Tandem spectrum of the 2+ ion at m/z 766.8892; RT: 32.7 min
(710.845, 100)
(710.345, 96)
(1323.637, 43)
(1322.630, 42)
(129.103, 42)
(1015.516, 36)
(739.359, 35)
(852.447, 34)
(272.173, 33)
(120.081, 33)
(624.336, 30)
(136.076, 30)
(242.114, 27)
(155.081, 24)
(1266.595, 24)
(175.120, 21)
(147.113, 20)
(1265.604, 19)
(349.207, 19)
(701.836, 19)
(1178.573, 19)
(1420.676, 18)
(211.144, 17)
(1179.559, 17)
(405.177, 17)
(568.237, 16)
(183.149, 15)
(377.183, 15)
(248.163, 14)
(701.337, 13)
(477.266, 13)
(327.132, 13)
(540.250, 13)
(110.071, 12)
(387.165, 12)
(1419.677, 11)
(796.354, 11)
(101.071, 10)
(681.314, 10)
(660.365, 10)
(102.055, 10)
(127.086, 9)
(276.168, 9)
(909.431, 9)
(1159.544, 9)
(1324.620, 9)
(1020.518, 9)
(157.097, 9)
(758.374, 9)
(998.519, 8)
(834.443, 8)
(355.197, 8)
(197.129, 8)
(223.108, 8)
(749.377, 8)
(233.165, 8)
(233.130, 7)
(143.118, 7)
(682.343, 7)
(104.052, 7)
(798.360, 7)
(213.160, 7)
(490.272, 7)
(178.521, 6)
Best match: IPGSYYLDFQTTK - very strong
PTMs: none
Intensity explained: 75%
Bonds covered: 12 of 12
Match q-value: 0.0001
Protein: Carbon monoxide dehydrogenase (SAMN02745219_00985, A0A1M6DNM0)
Residues: 380-392
Precursor neutral mass: 1531.764 Da
Ions assigned:
(710.845, 100) "y12²⁺ M+1"
(710.345, 96) "y12²⁺"
(1323.637, 43) "y11 M+1"
(1322.630, 42) "y11"
(129.103, 42) "y1-H2O"
(1015.516, 36) "y8"
(739.359, 35) "y6"
(852.447, 34) "y7"
(272.173, 33) "?"
(120.081, 33) "Imm-F"
(624.336, 30) "y5"
(136.076, 30) "Imm-Y"
(242.114, 27) "PGS internal"
(155.081, 24) "PG internal"
(1266.595, 24) "?"
(175.120, 21) "?"
(147.113, 20) "y1"
(1265.604, 19) "y10"
(349.207, 19) "y3"
(701.836, 19) "y12-NH3²⁺"
(1178.573, 19) "y9"
(1420.676, 18) "y12 M+1"
(211.144, 17) "b2"
(1179.559, 17) "?"
(405.177, 17) "PGSY internal"
(568.237, 16) "PGSYY internal"
(183.149, 15) "a2"
(377.183, 15) "FQT internal"
(248.163, 14) "y2"
(701.337, 13) "y12-H2O²⁺"
(477.266, 13) "y4"
(327.132, 13) "YY internal"
(540.250, 13) "?"
(110.071, 12) "?"
(387.165, 12) "?"
(1419.677, 11) "y12"
(796.354, 11) "?"
(101.071, 10) "Imm-Q"
(681.314, 10) "b6"
(660.365, 10) "?"
(102.055, 10) "?"
(127.086, 9) "PG-CO internal"
(276.168, 9) "?"
(909.431, 9) "b8"
(1159.544, 9) "?"
(1324.620, 9) "?"
(1020.518, 9) "?"
(157.097, 9) "?"
(758.374, 9) "prec-NH3²⁺"
(998.519, 8) "?"
(834.443, 8) "y7-H2O"
(355.197, 8) "b4"
(197.129, 8) "?"
(223.108, 8) "?"
(749.377, 8) "?"
(233.165, 8) "?"
(233.130, 7) "?"
(143.118, 7) "?"
(682.343, 7) "?"
(104.052, 7) "?"
(798.360, 7) "?"
(213.160, 7) "?"
(490.272, 7) "?"
(178.521, 6) "?"

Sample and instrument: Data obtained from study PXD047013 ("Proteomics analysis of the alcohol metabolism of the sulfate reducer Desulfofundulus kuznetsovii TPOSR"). The sample was taken from Desulfofundulus sp. TPOSR. Conditions of this sample: strain: TPOSR (DSM 110707); genome: GCF_011393055.1; material: cells; treatment: lactate (20 mM) as electron donor; time: mid-exponential phase. The digest was prepared with trypsin. The measurements used Orbitrap Exploris 480 as the mass spectrometer and HCD for fragmentation.